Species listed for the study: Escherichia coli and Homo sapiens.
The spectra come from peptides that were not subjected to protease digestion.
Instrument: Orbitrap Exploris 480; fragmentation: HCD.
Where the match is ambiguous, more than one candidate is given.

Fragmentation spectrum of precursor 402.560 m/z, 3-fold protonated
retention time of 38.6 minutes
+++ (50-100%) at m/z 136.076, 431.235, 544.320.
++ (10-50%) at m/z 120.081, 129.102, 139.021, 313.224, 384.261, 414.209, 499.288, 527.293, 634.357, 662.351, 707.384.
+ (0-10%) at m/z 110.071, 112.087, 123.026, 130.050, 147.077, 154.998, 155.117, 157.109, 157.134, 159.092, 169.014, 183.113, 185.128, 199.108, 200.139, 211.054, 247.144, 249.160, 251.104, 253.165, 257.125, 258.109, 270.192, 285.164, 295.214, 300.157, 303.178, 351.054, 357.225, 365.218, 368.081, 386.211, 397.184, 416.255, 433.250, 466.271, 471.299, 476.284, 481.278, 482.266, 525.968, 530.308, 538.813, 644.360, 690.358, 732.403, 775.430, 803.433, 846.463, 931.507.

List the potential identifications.
- KALADYIRQQ 99%

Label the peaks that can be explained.
431.235 (y3); 136.076 (immonium Y); 544.320 (y4); 499.288 (b5); 414.209 (y3-NH3); 662.351 (b6); 384.261 (b4); 527.293 (y4-NH3); 707.384 (y5); 313.224 (b3); 634.357 (a6); 481.278 (b5-H2O); 130.050 (y1-NH3); 147.077 (y1); 257.125 (y2-H2O); 466.271 (b8^2); 200.139 (b2); 285.164 (int(RQ)); 185.128 (int(AL)); 270.192 (int(IR)); 183.113 (b2-NH3); 300.157 (int(LAD)); 258.109 (y2-NH3); 482.266 (b5-NH3); 775.430 (b7); 690.358 (y5-NH3); 295.214 (b3-H2O); 530.308 (b9^2); 157.134 (int(AL-CO)); 112.087 (immonium R-NH3)

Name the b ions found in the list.
b2, b3, b4, b5, b6, b7, b8 and b9.

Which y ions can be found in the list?
y1, y3, y4 and y5.

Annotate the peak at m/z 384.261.
Ion: b4. m/z: 384.261. Corresponds to the first 4 residues (KALA), charge 1+.